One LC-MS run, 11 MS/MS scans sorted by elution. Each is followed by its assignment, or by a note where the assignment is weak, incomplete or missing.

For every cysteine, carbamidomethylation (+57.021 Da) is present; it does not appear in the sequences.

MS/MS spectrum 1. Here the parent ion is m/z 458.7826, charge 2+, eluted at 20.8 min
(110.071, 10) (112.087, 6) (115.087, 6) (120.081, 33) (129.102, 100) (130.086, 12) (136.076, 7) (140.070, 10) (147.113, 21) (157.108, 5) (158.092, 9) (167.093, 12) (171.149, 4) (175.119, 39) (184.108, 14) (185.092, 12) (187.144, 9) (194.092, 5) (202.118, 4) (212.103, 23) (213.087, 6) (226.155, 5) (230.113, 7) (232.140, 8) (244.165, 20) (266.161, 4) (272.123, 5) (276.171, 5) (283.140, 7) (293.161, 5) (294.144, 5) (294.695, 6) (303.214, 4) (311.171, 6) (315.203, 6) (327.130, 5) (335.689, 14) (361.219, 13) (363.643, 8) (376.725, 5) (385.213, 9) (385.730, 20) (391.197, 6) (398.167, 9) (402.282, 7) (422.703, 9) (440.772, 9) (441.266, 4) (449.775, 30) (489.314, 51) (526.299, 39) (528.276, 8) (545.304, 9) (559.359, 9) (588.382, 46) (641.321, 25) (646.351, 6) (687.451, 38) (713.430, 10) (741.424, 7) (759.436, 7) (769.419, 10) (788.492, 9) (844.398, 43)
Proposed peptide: QTVVSVRK, confident
Chemical formula: C39H73N13O12
Monoisotopic mass: 915.5502 Da
Error: +0.5 ppm
From protein: Regulator of G-protein signaling 9 (RGS9, O46469)
Residues: 217-224
Precursor neutral mass: 915.551 Da
Fragment annotation: [(147.113, "y1"), (303.214, "y2"), (402.282, "y3"), (489.314, "y4"), (588.382, "y5"), (294.695, "y5^2"), (687.451, "y6"), (788.492, "y7"), (230.113, "b2"), (385.730, "b7^2"), (129.102, "y1-H2O"), (130.086, "y1-NH3"), (212.103, "b2-H2O"), (213.087, "b2-NH3"), (311.171, "b3-H2O"), (376.725, "b7-H2O^2"), (202.118, "a2"), (449.775, "prec-H2O^2"), (112.087, "imm. R-NH3")]
Likely co-fragmented peptide: FKDPNAPK [z=2] - y2 244.165, b2 276.171, y3 315.203, b3 391.197, y5 526.299, y6 641.321, y7 769.419

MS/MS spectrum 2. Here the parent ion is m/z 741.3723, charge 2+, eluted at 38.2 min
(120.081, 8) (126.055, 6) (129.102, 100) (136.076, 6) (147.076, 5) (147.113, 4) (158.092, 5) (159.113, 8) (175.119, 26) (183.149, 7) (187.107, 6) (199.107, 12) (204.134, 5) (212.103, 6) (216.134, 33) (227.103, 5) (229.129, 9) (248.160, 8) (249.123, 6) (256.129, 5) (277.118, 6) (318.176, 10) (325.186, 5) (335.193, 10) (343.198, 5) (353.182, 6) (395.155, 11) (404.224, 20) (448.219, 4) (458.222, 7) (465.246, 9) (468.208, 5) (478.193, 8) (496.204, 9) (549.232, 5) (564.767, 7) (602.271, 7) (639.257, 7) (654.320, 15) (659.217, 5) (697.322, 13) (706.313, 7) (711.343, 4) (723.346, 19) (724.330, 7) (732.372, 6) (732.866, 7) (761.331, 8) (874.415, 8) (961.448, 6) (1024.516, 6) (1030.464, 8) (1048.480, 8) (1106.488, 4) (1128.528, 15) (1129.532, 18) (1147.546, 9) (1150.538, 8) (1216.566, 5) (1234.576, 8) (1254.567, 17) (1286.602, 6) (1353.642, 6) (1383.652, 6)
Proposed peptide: no confident match
Precursor neutral mass: 1480.730 Da

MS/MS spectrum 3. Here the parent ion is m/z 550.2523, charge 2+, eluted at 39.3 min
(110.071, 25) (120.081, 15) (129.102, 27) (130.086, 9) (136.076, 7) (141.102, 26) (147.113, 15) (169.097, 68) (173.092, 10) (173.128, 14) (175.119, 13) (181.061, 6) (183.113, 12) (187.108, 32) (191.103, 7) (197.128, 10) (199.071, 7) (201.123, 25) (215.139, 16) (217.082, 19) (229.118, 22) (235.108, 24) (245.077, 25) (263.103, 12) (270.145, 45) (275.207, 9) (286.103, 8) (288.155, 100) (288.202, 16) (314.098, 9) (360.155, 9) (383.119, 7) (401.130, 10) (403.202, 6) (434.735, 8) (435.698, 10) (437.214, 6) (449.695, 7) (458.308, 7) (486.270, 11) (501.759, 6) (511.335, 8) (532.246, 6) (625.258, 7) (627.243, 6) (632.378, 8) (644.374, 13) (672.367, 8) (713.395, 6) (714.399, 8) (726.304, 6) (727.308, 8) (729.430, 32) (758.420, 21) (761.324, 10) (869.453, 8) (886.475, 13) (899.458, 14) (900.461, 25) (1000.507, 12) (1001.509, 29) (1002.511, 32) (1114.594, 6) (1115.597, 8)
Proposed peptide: none found
Precursor neutral mass: 1098.490 Da

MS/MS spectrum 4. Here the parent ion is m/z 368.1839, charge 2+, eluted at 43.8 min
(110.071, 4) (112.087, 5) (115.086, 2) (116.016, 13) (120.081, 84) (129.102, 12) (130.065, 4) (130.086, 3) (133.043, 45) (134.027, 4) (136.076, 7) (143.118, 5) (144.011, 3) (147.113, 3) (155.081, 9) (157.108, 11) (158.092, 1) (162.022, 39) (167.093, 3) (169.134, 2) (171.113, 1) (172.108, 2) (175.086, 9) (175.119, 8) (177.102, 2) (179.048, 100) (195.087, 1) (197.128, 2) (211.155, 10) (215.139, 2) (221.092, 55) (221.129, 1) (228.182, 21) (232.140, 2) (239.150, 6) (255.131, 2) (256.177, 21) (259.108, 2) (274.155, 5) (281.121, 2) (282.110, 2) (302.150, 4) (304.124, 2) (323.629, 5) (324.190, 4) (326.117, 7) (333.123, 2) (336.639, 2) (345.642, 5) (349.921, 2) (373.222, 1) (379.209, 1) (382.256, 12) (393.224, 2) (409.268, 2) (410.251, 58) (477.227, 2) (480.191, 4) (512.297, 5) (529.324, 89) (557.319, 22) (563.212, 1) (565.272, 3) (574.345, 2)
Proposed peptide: no confident match
Precursor neutral mass: 734.353 Da

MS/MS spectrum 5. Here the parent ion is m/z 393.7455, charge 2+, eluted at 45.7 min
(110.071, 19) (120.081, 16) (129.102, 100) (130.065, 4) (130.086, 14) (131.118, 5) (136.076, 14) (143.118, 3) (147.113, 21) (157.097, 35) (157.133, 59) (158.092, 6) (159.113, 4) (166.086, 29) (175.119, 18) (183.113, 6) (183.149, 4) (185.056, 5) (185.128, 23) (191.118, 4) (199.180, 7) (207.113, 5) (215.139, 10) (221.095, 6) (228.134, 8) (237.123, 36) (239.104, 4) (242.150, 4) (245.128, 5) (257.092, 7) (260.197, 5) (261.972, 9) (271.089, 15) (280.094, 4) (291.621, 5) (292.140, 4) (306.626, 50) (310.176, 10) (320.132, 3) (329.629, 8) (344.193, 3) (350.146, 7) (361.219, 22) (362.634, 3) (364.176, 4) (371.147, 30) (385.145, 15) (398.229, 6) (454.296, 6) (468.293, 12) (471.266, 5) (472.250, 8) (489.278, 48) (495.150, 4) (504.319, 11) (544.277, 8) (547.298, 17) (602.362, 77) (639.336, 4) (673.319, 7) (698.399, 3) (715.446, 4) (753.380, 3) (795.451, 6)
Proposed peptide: ALLQSVR, probable
Chemical formula: C34H63N11O10
Monoisotopic mass: 785.4759 Da
Error: +0.6 ppm
From protein: G protein regulated inducer of neurite outgrowth 1 (GPRIN1, F1N748)
Residues: 944-950
Precursor neutral mass: 785.476 Da
Fragment annotation: [(175.119, "y1"), (361.219, "y3"), (489.278, "y4"), (602.362, "y5"), (715.446, "y6"), (185.128, "b2"), (158.092, "y1-NH3"), (344.193, "y3-NH3"), (471.266, "y4-H2O"), (472.250, "y4-NH3"), (157.133, "a2")]

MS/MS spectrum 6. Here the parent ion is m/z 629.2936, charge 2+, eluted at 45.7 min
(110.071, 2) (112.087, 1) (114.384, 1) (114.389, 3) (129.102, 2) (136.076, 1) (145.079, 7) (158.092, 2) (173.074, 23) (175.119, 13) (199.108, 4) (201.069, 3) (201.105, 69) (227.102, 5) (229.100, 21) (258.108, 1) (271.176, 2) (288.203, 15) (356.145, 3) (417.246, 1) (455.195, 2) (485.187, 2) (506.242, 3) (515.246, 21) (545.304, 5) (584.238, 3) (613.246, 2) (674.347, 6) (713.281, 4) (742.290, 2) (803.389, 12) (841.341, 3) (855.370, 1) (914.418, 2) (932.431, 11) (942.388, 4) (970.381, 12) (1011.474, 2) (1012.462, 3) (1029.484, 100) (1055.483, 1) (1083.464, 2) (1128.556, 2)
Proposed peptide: LSDM[Oxidation]YSQELR, possible
Precursor neutral mass: 1256.573 Da
Fragment annotation: [(175.119, "y1"), (288.203, "y2"), (417.246, "y3"), (545.304, "y4"), (713.281, "b6"), (841.341, "b7"), (970.381, "b8"), (1083.464, "b9"), (158.092, "y1-NH3"), (271.176, "y2-NH3"), (942.388, "a8"), (112.087, "imm. R-NH3"), (136.076, "imm. Y")]

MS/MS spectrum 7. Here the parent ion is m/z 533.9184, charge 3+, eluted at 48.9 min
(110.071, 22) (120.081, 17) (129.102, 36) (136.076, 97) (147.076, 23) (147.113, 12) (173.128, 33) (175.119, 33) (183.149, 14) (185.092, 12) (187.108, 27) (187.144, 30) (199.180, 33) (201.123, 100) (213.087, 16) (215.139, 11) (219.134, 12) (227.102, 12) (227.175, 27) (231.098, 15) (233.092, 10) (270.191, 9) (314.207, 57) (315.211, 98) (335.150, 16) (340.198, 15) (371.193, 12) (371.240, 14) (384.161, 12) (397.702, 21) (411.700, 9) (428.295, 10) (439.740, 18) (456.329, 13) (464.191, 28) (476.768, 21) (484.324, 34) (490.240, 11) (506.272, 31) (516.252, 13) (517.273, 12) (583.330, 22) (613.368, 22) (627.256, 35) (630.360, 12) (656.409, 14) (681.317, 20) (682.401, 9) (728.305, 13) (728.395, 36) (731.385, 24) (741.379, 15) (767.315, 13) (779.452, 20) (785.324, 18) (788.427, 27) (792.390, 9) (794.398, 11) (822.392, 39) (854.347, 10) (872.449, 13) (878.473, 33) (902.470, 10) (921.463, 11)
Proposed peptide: none found
Precursor neutral mass: 1598.733 Da

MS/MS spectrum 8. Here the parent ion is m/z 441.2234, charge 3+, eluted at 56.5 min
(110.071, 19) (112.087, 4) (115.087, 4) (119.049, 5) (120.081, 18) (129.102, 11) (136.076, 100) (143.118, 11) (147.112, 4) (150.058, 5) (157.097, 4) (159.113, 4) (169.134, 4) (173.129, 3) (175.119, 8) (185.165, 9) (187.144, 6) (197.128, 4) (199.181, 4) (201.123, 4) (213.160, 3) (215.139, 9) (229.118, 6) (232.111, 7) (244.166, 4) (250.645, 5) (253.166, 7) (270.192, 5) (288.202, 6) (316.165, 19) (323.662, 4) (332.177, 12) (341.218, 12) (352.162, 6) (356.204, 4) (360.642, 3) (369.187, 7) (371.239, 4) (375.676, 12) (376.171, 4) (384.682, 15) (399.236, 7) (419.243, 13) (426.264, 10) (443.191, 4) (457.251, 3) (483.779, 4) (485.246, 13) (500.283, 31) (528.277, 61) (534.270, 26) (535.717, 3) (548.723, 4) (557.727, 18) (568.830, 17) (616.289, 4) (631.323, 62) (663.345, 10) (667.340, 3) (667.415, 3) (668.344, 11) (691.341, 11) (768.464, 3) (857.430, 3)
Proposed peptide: no peptide assigned
Precursor neutral mass: 1320.648 Da

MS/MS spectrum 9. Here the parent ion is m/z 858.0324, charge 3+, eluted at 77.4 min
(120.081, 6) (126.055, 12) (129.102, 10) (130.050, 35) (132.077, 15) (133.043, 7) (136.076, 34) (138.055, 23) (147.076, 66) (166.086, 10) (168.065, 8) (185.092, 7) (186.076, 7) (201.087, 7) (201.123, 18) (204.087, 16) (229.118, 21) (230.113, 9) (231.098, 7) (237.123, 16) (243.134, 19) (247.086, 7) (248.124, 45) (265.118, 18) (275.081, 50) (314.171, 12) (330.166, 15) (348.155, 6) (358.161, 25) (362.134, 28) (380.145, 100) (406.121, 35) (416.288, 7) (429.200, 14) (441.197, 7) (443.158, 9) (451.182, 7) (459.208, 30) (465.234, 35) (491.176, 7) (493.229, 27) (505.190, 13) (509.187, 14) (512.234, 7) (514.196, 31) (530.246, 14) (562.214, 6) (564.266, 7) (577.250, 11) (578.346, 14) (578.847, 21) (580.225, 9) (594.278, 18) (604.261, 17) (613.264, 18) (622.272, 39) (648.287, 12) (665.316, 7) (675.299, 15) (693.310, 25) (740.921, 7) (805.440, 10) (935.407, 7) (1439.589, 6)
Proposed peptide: not identified
Precursor neutral mass: 2571.075 Da

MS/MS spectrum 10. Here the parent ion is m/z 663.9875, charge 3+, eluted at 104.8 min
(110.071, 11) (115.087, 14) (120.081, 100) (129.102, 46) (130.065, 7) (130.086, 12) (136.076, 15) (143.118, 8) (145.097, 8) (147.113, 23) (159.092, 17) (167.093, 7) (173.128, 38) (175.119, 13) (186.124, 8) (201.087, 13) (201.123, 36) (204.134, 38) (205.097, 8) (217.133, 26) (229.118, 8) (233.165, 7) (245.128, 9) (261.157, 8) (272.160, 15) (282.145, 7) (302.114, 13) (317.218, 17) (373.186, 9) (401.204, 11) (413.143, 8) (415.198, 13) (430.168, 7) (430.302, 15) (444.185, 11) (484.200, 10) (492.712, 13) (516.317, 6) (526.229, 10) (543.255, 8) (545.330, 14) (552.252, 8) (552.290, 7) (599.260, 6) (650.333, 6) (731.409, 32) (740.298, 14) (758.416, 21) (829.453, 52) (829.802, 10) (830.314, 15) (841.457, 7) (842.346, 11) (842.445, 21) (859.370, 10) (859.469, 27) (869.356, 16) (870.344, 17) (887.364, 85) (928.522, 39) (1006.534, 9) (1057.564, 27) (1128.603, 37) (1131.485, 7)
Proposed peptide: no confident match
Precursor neutral mass: 1988.941 Da
A peptide near this m/z would explain some peaks: SLAEVANQLLDR [z=2] - y1 175.119, b2 201.123, b3 272.160, b4 401.204, y4 516.317, y6 758.416, y7 829.453, y8 928.522, y9 1057.564, y10 1128.603

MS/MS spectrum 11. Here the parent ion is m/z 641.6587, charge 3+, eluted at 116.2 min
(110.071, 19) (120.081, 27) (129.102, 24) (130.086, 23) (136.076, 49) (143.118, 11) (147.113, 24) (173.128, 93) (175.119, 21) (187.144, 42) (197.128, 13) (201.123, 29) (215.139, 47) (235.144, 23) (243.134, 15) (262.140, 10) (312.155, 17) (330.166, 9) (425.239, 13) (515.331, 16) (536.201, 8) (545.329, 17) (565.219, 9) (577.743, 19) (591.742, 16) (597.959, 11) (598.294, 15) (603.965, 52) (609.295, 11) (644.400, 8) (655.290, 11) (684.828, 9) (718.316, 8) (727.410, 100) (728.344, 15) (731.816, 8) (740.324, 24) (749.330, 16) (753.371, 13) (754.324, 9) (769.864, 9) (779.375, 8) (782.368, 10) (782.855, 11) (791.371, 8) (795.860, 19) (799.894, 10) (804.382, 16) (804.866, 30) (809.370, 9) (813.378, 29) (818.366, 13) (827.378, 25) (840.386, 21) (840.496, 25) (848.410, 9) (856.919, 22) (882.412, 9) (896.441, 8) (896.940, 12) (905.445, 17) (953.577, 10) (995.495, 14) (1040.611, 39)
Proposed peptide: no peptide assigned
Precursor neutral mass: 1921.954 Da

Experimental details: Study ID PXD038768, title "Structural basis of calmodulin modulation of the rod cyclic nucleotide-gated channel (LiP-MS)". organism=Bos taurus. The sample: material: rod outer segment membranes. Protease for the digest: trypsin. For these measurements the instrument was Orbitrap Exploris 480 and fragmentation was done by HCD.